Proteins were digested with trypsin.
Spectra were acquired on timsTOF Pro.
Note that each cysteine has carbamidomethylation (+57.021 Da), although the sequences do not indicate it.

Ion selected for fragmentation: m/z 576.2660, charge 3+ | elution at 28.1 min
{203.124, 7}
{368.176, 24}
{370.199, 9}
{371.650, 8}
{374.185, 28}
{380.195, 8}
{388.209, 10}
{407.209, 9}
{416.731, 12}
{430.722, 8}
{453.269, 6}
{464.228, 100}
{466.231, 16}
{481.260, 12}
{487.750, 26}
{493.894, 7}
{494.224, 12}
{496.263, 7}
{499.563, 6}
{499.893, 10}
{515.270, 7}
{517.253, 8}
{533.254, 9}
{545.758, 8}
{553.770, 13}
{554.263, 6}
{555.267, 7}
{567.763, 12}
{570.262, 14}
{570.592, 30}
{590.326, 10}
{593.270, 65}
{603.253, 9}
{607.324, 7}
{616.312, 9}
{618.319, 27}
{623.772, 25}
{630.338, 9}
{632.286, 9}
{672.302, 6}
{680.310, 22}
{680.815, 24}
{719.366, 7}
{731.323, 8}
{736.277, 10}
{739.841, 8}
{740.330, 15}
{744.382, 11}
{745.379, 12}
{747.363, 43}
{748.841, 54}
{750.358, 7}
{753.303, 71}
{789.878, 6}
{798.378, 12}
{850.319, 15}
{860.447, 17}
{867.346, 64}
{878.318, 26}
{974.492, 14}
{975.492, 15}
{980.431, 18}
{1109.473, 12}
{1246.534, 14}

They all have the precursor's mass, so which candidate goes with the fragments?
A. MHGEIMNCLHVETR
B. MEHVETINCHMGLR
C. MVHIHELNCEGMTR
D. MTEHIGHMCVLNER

Best fit: C
Matched b and y fragment ions: 1 for A, 1 for B, 22 for C and 1 for D.

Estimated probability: 99%
Ion assignments: 203.124 a2, 368.176 b3, 374.185 b6²⁺, 380.195 internal-IHE, 388.209 internal-HIH, 407.209 y3, 464.228 y4, 481.260 b4, 487.750 b8²⁺, 499.563 y12³⁺, 499.893 y12³⁺ 13C, 517.253 internal-HIHE, 567.763 b9²⁺, 570.262 precursor-H2O³⁺, 570.592 precursor-NH3³⁺, 590.326 a5, 593.270 y5, 618.319 b5, 623.772 y10²⁺, 632.286 b10²⁺, 680.310 y11²⁺, 680.815 y11²⁺ 13C, 719.366 a6, 736.277 y6-NH3, 739.841 y12-H2O²⁺, 740.330 y12-NH3²⁺, 747.363 b6, 748.841 y12²⁺, 753.303 y6, 798.378 y13²⁺, 850.319 y7-NH3, 860.447 b7, 867.346 y7, 974.492 b8, 975.492 b8 13C, 980.431 y8, 1109.473 y9, 1246.534 y10